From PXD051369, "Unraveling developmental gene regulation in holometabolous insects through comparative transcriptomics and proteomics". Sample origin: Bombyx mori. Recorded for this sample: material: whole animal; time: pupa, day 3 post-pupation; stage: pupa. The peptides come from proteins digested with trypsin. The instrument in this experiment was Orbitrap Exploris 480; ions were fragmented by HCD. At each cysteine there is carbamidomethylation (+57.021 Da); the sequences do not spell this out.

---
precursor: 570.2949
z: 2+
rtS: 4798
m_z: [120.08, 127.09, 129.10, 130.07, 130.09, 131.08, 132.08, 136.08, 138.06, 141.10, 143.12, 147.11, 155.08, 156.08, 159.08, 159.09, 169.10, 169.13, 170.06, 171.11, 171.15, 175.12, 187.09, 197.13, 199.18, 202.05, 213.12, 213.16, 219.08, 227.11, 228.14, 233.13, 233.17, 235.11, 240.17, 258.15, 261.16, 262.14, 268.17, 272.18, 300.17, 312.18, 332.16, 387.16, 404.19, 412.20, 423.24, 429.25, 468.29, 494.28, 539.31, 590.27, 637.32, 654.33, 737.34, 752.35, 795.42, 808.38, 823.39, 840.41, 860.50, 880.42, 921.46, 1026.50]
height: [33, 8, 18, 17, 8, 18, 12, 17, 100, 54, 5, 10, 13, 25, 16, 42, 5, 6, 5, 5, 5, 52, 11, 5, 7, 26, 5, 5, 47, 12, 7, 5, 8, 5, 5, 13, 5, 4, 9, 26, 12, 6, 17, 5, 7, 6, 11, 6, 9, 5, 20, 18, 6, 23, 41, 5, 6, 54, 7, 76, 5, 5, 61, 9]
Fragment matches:
mz,ion
175.12,y1 +R
312.18,y2 +H
539.31,y4 +NL
654.33,y5 +D
840.41,y6 +W
1026.50,y7 +W
300.17,b2 +LW
823.39,y6-NH3
412.20,y6-NH3 2+
272.18,a2
159.09,Imm-W
Match: LWWDNLHR - good
Theoretical neutral mass: 1138.5672 Da | Error: +7.0 ppm | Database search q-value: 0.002
Likely also present: AM(ox)LAFWNDR [z=2] - b2 219.08, b3 332.16, y3 404.19, y4 590.27, y5 737.34, y6 808.38, y7 921.46